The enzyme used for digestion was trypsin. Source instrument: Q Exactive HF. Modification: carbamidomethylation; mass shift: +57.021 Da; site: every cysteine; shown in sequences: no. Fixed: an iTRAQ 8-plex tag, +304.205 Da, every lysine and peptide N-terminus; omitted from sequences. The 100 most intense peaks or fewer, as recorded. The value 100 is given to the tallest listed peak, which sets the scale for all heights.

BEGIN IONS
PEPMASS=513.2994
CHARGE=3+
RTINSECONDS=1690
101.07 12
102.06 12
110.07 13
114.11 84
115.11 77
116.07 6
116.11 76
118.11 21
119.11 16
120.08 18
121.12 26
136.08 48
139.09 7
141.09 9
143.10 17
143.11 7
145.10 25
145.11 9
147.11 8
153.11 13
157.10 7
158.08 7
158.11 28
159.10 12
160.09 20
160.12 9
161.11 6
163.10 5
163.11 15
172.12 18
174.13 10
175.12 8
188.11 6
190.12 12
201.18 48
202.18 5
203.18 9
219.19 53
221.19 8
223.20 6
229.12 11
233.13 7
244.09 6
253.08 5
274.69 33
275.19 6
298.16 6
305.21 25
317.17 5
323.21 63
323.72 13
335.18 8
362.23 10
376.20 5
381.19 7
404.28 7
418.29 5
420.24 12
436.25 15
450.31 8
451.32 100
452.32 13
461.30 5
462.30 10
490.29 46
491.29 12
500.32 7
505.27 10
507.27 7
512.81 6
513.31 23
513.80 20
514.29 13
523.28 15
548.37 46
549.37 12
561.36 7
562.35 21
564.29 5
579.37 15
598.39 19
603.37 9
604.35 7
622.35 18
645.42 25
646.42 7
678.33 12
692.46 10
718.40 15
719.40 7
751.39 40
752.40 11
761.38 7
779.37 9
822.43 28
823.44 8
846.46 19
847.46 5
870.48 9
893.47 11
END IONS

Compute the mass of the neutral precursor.
The calculation (m/z − 1.00728) × 3 returns 1536.876 Da.

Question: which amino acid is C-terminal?
K, lysine.

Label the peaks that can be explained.
102.06 → imm. E
114.11 → reporter ion
115.11 → reporter ion
116.11 → reporter ion
118.11 → reporter ion
119.11 → reporter ion
121.12 → reporter ion
274.69 → y2++
275.19 → y2++ M+1
305.21 → whole tag
323.21 → y3++
323.72 → y3++ M+1
436.25 → b1+
451.32 → y1+
452.32 → y1+ M+1
505.27 → b2-H2O+
523.28 → b2+
548.37 → y2+
549.37 → y2+ M+1
604.35 → b3-H2O+
622.35 → b3+
645.42 → y3+
646.42 → y3+ M+1
751.39 → b4+
752.40 → b4+ M+1
822.43 → b5+
823.44 → b5+ M+1
893.47 → b6+

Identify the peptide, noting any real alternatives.
MSVEAAPPK
Estimated confidence: 0.99
Not ruled out: nothing close

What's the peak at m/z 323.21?
The m/z 323.21 peak is y3++, meaning the last 3 residues (PPK), charge 2+.